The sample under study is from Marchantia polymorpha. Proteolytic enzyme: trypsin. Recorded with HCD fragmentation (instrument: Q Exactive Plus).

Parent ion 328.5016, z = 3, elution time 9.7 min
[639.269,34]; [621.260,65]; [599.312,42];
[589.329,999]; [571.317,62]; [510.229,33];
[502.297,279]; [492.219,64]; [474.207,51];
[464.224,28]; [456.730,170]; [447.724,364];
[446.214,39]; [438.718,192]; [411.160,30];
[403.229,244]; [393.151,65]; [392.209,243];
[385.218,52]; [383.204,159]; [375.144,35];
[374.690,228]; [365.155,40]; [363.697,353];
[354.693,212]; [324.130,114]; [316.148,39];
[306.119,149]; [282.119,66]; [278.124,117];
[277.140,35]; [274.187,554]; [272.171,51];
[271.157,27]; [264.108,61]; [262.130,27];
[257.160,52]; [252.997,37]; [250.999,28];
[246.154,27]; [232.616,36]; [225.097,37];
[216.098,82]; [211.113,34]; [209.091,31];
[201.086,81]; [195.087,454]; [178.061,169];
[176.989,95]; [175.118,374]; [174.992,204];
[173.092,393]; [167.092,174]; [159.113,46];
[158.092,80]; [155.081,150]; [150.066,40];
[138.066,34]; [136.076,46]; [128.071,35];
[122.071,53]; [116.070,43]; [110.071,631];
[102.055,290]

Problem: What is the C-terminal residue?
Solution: Arginine, R.

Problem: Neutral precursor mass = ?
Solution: The expression (m/z − 1.00728) × 3 evaluates to 982.483 Da.

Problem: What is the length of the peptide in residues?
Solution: It has 9 residues.

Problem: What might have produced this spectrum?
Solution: AEGHSVEVR - firm, 99%

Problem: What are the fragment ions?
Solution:
mz,ion
102.055,E immonium
110.071,H immonium
158.092,y1-NH3
167.092,internal GH-CO
173.092,a2
175.118,y1
195.087,internal GH
201.086,b2
225.097,internal HS
257.160,y2-NH3
264.108,internal GHS-H2O
274.187,y2
282.119,internal GHS
306.119,internal EGH-H2O
316.148,internal SVE
324.130,internal EGH
354.693,y6-H2O++
363.697,y6++
383.204,y7-H2O++
385.218,y3-H2O
392.209,y7++
403.229,y3
411.160,internal EGHS
447.724,y8-H2O++
456.730,y8++
502.297,y4
571.317,y5-H2O
589.329,y5

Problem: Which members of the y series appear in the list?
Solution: y1, y2, y3, y4, y5, y6, y7 and y8.

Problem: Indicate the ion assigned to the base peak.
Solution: m/z 589.329: y5, the last 5 residues (SVEVR), charge 1+.

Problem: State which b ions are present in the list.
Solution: b2.

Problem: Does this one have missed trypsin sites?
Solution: Count: 0.